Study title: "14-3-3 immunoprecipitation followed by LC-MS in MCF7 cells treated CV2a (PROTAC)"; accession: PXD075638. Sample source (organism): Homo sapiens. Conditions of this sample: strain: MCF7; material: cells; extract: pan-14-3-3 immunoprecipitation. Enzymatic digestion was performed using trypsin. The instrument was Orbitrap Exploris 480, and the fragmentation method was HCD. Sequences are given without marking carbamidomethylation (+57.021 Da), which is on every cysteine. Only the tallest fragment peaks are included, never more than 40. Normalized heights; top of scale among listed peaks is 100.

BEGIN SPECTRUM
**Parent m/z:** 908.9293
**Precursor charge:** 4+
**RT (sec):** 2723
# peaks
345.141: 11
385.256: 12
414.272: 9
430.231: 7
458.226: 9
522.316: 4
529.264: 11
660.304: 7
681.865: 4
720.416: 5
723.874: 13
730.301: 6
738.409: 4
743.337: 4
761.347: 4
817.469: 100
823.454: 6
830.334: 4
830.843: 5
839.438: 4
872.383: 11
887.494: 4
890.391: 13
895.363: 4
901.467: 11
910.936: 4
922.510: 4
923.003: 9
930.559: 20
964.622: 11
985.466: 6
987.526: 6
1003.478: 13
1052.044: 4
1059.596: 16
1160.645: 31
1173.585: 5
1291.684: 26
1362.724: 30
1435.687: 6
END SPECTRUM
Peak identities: y4 (414.272); y9 (964.622); y16++ (887.494); y17++ (923.003); y18++ (987.526); y19++ (1052.044); y22++ (1173.585); b14++ (730.301); b16++ (830.334)
Shortlist:
1. GKLEGADHSCTMGDAEEAQ(deam)IDDEAHPVLLQPVAK, outside chance
Neutral mass: 3631.688 Da